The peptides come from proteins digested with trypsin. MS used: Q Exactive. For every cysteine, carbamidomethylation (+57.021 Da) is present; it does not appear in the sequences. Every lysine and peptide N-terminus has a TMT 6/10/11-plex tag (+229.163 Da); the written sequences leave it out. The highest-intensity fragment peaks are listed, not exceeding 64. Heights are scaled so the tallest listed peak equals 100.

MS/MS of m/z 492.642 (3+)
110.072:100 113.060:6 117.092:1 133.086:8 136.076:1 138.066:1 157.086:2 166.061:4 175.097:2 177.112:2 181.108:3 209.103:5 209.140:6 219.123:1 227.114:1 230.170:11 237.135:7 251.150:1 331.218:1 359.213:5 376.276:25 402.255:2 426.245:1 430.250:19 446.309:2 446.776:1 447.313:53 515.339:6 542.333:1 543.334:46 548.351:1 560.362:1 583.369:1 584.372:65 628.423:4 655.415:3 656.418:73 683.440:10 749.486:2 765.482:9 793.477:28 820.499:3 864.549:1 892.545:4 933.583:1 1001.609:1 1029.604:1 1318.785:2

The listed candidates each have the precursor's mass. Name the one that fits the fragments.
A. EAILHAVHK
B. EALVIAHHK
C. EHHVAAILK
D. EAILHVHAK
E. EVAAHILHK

D
Matched b and y ions by option: 9 for A, 5 for B, 2 for C, 14 for D and 2 for E.

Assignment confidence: 0.99
Peak labels: [(110.072, "immonium H"), (181.108, "int HA-28"), (209.103, "int HA"), (209.140, "int HV-28"), (230.170, "cleaved tag"), (237.135, "int HV"), (251.150, "int LH"), (331.218, "a1"), (359.213, "b1"), (376.276, "y1"), (402.255, "a2"), (430.250, "b2"), (446.776, "b6^2"), (447.313, "y2"), (515.339, "a3"), (543.334, "b3"), (584.372, "y3"), (628.423, "a4"), (656.418, "b4"), (683.440, "y4"), (765.482, "a5"), (793.477, "b5"), (820.499, "y5"), (864.549, "a6"), (892.545, "b6"), (933.583, "y6"), (1001.609, "a7"), (1029.604, "b7")]